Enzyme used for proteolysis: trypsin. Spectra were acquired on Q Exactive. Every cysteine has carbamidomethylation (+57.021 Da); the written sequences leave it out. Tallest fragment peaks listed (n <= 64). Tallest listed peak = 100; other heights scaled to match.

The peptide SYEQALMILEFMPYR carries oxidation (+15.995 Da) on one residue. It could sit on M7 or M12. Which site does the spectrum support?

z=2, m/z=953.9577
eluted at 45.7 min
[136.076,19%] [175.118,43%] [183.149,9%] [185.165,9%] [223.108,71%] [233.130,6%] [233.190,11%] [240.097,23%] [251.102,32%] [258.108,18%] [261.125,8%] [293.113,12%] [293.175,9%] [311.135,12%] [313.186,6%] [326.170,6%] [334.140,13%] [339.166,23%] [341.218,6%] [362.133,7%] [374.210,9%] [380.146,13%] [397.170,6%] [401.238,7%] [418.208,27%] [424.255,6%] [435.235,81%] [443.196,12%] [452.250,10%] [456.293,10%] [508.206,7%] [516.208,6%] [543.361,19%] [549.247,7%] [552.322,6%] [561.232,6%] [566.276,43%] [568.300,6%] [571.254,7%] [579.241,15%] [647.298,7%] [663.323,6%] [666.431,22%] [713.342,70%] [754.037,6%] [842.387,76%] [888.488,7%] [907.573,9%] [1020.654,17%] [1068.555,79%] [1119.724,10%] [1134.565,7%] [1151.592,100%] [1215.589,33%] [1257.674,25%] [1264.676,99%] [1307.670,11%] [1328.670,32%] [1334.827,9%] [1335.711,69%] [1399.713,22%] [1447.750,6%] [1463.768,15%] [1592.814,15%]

The assignment to M7 agrees with y5 at 713.342, y6 at 842.387 and y8 at 1068.555, while the assignment to M12 does not. The modification is on M7: SYEQALM[+15.9949]ILEFMPYR.

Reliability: confident, 99%
Annotation: 175.118 y1, 435.235 y3, 566.276 y4, 713.342 y5, 842.387 y6, 1068.555 y8, 1215.589 y9, 1328.670 y10, 1399.713 y11, 251.102 b2, 380.146 b3, 508.206 b4, 579.241 b5, 418.208 y3-NH3, 549.247 y4-NH3, 1151.592 y9-CH4SO, 1264.676 y10-CH4SO, 1335.711 y11-CH4SO, 1463.768 y12-CH4SO, 1592.814 y13-CH4SO, 362.133 b3-H2O, 561.232 b5-H2O, 223.108 a2, 233.130 int(LM[+15.9949]-CO), 240.097 int(EQ-H2O), 258.108 int(EQ), 261.125 int(LM[+15.9949]), 293.113 int(YE), 313.186 int(QAL), 374.210 int(LM[+15.9949]I), 136.076 imm(Y)